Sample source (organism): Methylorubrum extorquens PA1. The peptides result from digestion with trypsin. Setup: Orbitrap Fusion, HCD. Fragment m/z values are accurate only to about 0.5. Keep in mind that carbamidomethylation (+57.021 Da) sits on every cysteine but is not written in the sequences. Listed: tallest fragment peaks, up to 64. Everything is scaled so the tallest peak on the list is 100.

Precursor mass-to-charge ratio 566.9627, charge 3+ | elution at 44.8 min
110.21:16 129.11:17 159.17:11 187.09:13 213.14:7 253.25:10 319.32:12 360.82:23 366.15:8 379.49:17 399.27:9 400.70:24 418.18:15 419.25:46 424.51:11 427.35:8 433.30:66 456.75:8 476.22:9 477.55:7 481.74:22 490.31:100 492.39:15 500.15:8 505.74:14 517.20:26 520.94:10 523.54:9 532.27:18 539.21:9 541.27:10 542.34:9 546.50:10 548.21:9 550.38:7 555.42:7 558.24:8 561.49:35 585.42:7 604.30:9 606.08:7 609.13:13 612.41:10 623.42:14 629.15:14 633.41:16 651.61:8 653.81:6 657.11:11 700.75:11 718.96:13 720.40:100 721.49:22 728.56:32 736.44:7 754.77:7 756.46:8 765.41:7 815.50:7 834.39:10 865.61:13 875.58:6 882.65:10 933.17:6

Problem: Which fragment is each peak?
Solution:
110.21 immonium H
253.25 b2-NH3
360.82 y6++
379.49 y3
399.27 b3
418.18 y7++
424.51 b7-H2O++
433.30 b7++
490.31 b8++
492.39 y4
539.21 b9++
585.42 y10-H2O++
604.30 b10++
623.42 y5
720.40 y6
721.49 y6 isotope
728.56 b6
834.39 y7
865.61 b7

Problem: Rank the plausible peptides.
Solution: IRELSEHNPMLGFR (99%)

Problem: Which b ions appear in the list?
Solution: b3, b6, b7, b8, b9 and b10.